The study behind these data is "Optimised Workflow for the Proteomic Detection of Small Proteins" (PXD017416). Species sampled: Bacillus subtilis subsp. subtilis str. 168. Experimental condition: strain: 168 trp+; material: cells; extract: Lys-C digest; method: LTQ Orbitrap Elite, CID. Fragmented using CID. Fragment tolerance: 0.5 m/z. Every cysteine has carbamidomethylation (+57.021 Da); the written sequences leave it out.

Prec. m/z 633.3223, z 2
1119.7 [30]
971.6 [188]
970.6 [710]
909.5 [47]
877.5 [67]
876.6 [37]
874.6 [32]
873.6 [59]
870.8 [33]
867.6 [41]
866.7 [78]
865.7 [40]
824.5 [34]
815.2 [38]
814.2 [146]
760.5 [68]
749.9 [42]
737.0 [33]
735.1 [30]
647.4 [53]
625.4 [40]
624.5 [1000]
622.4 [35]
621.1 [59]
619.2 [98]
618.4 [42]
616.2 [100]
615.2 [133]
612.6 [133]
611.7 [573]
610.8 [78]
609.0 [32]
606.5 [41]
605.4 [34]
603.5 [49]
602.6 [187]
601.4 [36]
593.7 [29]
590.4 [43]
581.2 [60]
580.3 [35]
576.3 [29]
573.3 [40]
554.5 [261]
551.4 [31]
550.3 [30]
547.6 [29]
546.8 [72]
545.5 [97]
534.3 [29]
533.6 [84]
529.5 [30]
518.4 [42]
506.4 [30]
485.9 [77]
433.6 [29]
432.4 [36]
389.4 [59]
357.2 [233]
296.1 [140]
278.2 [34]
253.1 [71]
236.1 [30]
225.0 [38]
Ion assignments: 389.4 is y3 | 518.4 is y4 | 647.4 is y5 | 760.5 is y6 | 873.6 is y7 | 970.6 is y8 | 554.5 is y9++ | 296.1 is b2 | 506.4 is b4 | 619.2 is b5 | 877.5 is b7 | 1119.7 is b9 | 545.5 is y9-H2O++ | 278.2 is b2-H2O | 601.4 is b5-H2O | 624.5 is prec-H2O++ | 874.6 is y7 13C | 971.6 is y8 13C
Peptide call: [Carbamyl]-DHPLIEELEK
Confidence in the match: favoured, 80%
Competing matches: -